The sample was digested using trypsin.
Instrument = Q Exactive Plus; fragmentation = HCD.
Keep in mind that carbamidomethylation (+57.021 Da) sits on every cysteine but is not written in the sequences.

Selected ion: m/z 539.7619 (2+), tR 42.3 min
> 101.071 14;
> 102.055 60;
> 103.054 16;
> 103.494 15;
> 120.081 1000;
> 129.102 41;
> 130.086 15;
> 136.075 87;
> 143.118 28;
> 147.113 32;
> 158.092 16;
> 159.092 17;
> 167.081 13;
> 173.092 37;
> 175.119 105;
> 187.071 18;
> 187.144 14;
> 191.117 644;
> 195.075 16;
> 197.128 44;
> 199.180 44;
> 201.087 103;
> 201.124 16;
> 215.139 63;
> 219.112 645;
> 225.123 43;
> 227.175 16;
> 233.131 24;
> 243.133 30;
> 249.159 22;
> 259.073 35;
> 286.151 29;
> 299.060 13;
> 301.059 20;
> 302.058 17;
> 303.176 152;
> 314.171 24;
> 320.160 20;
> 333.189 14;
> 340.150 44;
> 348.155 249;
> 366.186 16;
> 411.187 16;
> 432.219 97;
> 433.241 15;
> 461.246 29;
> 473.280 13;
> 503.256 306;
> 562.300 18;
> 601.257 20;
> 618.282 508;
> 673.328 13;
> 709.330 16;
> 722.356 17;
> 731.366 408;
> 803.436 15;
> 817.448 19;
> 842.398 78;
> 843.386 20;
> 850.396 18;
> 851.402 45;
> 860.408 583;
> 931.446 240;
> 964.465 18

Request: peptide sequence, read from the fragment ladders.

The neutral mass of the precursor (m/z 539.7619, 2+) is 1077.509 Da.

Series: y; read from: C-terminus; start: water plus a proton (19.018):
y1 175.119: +156.101 = R
y2 303.176: +128.057 = Q
y3 432.219: +129.043 = E
y4 503.256: +71.037 = A
y5 618.282: +115.026 = D
y6 731.366: +113.084 = L/I
y7 860.408: +129.042 = E
y8 931.446: +71.038 = A
Gap between the last y ion and the whole peptide (MH+): 147.07 = F

Series: b; read from: N-terminus; start: a proton (1.007):
b2 219.112: +218.105 = a gap consistent with A + F
b3 348.155: +129.043 = E

Sequence matched: FAELDAEQR (theoretical mass 1077.509 Da). The ladders do not distinguish L from I.

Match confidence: secure
Peak annotations: imm. Q 101.071; imm. E 102.055; imm. F 120.081; y1-17 158.092; internal AE-28 173.092; y1 175.119; internal DA 187.071; a2 191.117; internal AE 201.087; internal EL-28 215.139; b2 219.112; internal EL-18 225.123; internal EL 243.133; y2-17 286.151; y2 303.176; internal AEL 314.171; a3 320.160; b3 348.155; y6^2 366.186; y3 432.219; y4 503.256; y5-17 601.257; y5 618.282; y6 731.366; y7-18 842.398; y7-17 843.386; y7 860.408; y8 931.446